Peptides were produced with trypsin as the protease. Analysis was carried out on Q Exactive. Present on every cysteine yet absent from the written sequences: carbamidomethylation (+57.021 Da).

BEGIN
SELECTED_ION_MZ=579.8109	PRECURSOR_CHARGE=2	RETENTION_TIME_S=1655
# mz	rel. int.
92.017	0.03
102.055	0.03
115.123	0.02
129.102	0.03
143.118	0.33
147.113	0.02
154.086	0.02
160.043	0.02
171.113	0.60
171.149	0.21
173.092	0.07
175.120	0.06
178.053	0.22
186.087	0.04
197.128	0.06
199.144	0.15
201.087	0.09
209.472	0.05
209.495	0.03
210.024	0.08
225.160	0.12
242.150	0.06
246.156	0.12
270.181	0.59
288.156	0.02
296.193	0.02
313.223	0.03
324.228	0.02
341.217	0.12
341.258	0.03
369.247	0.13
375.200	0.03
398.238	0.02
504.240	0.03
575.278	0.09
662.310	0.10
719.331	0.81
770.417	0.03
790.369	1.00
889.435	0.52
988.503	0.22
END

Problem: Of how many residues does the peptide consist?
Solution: 12 residues long.

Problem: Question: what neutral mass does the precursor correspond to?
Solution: 1157.607 Da, the result of (m/z minus 1.00728) times 2.

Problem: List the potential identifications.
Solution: AVVVAGSAEEAR
Probability correct: 99%

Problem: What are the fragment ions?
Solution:
ion	m/z
y(1)	175.120
y(2)	246.156
y(3)	375.200
y(4)	504.240
y(5)	575.278
y(6)	662.310
y(7)	719.331
y(8)	790.369
y(9)	889.435
y(10)	988.503
b(2)	171.113
b(3)	270.181
b(4)	369.247
a(2)	143.118
internal-VV-CO	171.149
internal-AE-CO	173.092
internal-VV	199.144
internal-AE	201.087
immonium E	102.055